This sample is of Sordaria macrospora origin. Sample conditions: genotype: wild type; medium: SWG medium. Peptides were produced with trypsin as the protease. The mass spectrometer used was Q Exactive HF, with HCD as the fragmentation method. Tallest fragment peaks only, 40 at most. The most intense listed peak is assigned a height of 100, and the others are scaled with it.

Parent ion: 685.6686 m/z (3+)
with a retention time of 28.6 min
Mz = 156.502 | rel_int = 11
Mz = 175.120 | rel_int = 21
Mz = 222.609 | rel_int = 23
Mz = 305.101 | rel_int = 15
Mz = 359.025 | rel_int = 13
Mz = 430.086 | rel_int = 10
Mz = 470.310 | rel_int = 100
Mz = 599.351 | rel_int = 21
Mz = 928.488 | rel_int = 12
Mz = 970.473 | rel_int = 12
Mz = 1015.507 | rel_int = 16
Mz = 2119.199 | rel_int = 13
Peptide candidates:
1) GDAPSHGFSLASGGSQEPVVR: 90%
PTMs: none
Elemental formula: C87H135N27O31
Theoretical neutral mass: 2053.9817 Da
Matched intensity: 64%
Bond coverage: 5 of 20
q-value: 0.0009
Source protein: Importin N-terminal domain-containing protein (SMACR_03497, A0A8S8ZF36)
Species: Sordaria macrospora
Measured neutral mass: 2053.984 Da
Order not fixed by the main ion series: G1-A11, G13-Q16, P18-V20
Annotated peaks: 175.120: y1, 470.310: y4, 599.351: y5, 928.488: y9, 1015.507: y10